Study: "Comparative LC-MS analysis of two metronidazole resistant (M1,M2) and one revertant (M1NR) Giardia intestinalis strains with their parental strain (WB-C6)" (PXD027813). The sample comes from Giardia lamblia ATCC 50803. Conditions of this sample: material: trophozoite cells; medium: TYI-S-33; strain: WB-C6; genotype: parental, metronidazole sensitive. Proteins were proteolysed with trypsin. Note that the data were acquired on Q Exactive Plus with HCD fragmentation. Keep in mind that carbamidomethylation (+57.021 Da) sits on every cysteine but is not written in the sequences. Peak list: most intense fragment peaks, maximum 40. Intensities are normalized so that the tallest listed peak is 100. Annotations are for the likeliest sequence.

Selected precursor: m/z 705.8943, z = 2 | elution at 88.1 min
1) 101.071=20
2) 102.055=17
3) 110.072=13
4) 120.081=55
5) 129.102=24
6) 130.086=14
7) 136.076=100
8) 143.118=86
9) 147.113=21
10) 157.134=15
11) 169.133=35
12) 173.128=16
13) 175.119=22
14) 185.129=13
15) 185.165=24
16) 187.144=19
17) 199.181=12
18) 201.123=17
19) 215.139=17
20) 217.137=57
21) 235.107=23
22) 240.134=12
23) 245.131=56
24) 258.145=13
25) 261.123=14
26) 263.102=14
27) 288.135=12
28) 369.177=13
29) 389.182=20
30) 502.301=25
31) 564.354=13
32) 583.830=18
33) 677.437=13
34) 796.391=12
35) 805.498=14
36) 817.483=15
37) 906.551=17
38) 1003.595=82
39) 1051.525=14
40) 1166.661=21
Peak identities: 175.119 -> y1 | 564.354 -> y4 | 677.437 -> y5 | 805.498 -> y6 | 906.551 -> y7 | 1003.595 -> y8 | 502.301 -> y8(2+) | 1166.661 -> y9 | 583.830 -> y9(2+) | 245.131 -> b2 | 217.137 -> a2 | 261.123 -> internal-YP | 101.071 -> Q immonium | 136.076 -> Y immonium
Rank 1: LMYPTQIYLIR, confident
PTMs: none | Calculated mass: 1409.7741 Da | Precursor mass error: -0.0 ppm | Explained intensity: 46% | Bond coverage: 7 of 10 | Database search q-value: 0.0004 | From protein: Serine/threonine-protein phosphatase (GL50803_0014311, A8BLT6) | Taxon: Giardia intestinalis | Order taken from the database: L1-M2, Y8-I10